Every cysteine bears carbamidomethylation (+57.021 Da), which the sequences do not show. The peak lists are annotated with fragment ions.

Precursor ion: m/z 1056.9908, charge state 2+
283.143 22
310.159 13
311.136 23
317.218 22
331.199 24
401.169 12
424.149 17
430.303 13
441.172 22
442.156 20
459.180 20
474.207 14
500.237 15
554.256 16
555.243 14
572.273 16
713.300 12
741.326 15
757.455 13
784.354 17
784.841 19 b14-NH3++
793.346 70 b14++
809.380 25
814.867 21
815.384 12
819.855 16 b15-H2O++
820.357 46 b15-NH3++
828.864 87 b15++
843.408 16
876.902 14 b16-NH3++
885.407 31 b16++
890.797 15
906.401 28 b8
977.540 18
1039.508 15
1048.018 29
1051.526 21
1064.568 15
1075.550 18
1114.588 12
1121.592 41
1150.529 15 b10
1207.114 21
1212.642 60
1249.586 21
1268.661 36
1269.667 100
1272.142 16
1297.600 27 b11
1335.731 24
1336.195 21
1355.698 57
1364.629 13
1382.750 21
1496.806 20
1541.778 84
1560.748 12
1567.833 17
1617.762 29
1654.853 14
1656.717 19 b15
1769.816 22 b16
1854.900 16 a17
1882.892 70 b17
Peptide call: RTFGENNSPFFCAGALIPD (confidence 90%)
Modifications: only the fixed ones
Chemical formula: C94H137N25O29S
Share of listed intensity explained: 29%
Cleavages seen: 7 of 18
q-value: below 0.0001
Source protein: Adventurous gliding motility protein AgmO (agmO, Q1D9B6)
Taxon: Myxococcus xanthus
Measured neutral mass: 2111.967 Da
Residues the ladder does not order: R1-S8, P9-F10, C12-G14, P18-D19

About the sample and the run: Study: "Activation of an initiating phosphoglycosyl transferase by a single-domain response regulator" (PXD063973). Sample organism: Myxococcus xanthus DK 1622. Conditions of this sample: strain: DK1622 background; material: cells. Digestion of the proteins employed trypsin. Tandem mass spectra were obtained on Orbitrap Exploris 480 by means of HCD fragmentation.